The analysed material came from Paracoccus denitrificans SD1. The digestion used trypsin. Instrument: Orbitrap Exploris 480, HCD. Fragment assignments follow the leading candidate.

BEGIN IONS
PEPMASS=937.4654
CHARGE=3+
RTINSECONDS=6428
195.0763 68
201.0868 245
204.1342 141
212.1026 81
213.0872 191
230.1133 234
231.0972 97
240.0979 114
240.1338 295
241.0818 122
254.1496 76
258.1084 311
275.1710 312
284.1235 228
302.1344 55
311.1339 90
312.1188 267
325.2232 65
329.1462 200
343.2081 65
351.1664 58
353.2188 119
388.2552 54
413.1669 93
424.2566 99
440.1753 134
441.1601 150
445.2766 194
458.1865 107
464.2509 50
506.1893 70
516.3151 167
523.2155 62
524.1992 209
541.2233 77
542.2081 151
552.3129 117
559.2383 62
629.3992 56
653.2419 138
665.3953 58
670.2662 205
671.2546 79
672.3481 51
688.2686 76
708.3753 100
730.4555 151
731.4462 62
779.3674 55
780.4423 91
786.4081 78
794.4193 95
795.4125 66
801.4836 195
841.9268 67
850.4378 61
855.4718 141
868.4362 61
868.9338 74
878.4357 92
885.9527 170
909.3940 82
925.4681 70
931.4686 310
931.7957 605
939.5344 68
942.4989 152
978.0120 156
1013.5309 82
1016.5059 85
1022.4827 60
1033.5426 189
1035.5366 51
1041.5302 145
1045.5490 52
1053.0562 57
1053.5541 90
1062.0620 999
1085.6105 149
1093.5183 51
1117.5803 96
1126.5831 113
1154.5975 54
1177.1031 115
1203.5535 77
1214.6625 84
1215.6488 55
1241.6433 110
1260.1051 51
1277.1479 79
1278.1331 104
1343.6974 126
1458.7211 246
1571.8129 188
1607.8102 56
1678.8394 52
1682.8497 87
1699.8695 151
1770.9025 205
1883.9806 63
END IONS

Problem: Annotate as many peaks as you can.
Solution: {"internal EA": 201.09, "y_2": 204.13, "internal ET-H2O": 213.09, "a_2": 230.11, "internal ET": 231.10, "b_2-H2O": 240.10, "internal PAA": 240.13, "b_2-NH3": 241.08, "b_2": 258.11, "y_3": 275.17, "internal AET-H2O": 284.12, "internal AET": 302.13, "b_3-H2O": 311.13, "b_3-NH3": 312.12, "b_3": 329.15, "internal PAAL": 353.22, "y_4": 388.26, "internal PAALA": 424.26, "b_4-H2O": 440.18, "b_4-NH3": 441.16, "y_5": 445.28, "b_4": 458.19, "y_6": 516.32, "b_5-H2O": 541.22, "b_5-NH3": 542.21, "internal PAALAQ": 552.31, "b_5": 559.24, "y_7": 629.40, "b_6-H2O": 670.27, "b_6-NH3": 671.25, "y_13 2+": 672.35, "y_15 2+": 786.41, "y_9": 801.48, "y_16-NH3 2+": 841.93, "y_16 2+": 850.44, "y_17 2+": 885.95, "b_9-H2O": 909.39, "precursor-H2O 3+": 931.47, "precursor-NH3 3+": 931.80, "y_18 2+": 942.50, "y_19 2+": 978.01, "y_20 2+": 1013.53, "b_10-H2O": 1022.48, "y_21-H2O 2+": 1053.06, "y_21-NH3 2+": 1053.55, "y_21 2+": 1062.06, "y_11": 1085.61, "b_11-H2O": 1093.52, "y_22-H2O 2+": 1117.58, "y_22 2+": 1126.58, "y_23 2+": 1177.10, "b_23-NH3 2+": 1203.55, "y_12": 1214.66, "b_24-NH3 2+": 1260.11, "y_25 2+": 1277.15, "y_13": 1343.70, "y_14": 1458.72, "y_15": 1571.81, "y_16-NH3": 1682.85, "y_16": 1699.87, "y_17": 1770.90, "y_18": 1883.98}

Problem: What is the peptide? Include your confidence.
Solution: QEAETEPAALAQLDEEFHATLAGIAGK, confident, 99%

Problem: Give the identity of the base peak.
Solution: At m/z 1062.0620 the ion is y_21 2+, which denotes the last 21 residues (PAALAQLDEEFHATLAGIAGK), charge 2+.

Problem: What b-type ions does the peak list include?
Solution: b2, b3, b4 and b5.